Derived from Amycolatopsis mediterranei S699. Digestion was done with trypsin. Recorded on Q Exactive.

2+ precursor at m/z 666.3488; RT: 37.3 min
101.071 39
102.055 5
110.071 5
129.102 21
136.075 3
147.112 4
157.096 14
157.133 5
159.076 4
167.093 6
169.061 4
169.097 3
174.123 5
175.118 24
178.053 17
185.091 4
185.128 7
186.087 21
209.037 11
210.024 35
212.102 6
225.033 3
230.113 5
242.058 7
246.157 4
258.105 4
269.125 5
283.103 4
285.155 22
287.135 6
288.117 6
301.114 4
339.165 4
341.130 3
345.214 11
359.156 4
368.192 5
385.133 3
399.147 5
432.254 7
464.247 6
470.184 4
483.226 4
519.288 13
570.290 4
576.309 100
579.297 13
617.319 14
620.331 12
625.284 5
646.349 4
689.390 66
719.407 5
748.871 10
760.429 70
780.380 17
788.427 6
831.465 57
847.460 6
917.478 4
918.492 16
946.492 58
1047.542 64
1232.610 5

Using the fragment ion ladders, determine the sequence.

In neutral form, the 2+ precursor at m/z 666.3488 has a mass of 1330.683 Da.

y ladder, starting at 19.018 for water plus a proton, read from the C-terminus:
y1 175.118: +156.100 = R
y(n) 432.254: +257.136 = maybe A + W, or E + K, or R + T; order not shown
y(n) 519.288: +87.034 = S
y(n) 576.309: +57.021 = G
y(n) 689.390: +113.081 = L/I
y(n) 760.429: +71.039 = A
y(n) 831.465: +71.036 = A
y(n) 946.492: +115.027 = D
y(n) 1047.542: +101.050 = T
y(n) 1232.610: +185.068 = maybe A + N, or G + Q; order not shown
The whole peptide (MH+) lies 99.08 above the last y ion, matching V

b ladder (N-terminus first), start = proton (1.007):
b(n) 157.096: +156.089 = maybe R, or G + V; order not shown
b(n) 285.155: +128.059 = Q

Joining the ladders at b 157.096 and y 1232.610: 57.01 = G

Putting the steps together: VGQTDAALGS[gap 257.136]R. This is not a full sequence. Any L could be I.

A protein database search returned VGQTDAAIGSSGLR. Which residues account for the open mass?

257.136: SGL, 257.138 by calculation
Calculated mass 1330.684 Da; observed 1330.683 Da.

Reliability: high
Peak assignments:
- imm. Q, 101.07
- a2, 129.10
- b2, 157.10
- internal-AI-CO, 157.13
- y1, 175.12
- internal-AI, 185.13
- internal-GQ, 186.09
- internal-QT-H2O, 212.10
- internal-QT, 230.11
- internal-DAA, 258.11
- internal-GQT-H2O, 269.13
- b3, 285.16
- internal-GQT, 287.14
- internal-TDA, 288.12
- internal-TDAA, 359.16
- b4-H2O, 368.19
- y4, 432.25
- y5, 519.29
- y6, 576.31
- y12-H2O 2+, 579.30
- b7-H2O, 625.28
- y7, 689.39
- y8, 760.43
- y9, 831.47
- y10, 946.49
- y11, 1047.54
- y13, 1232.61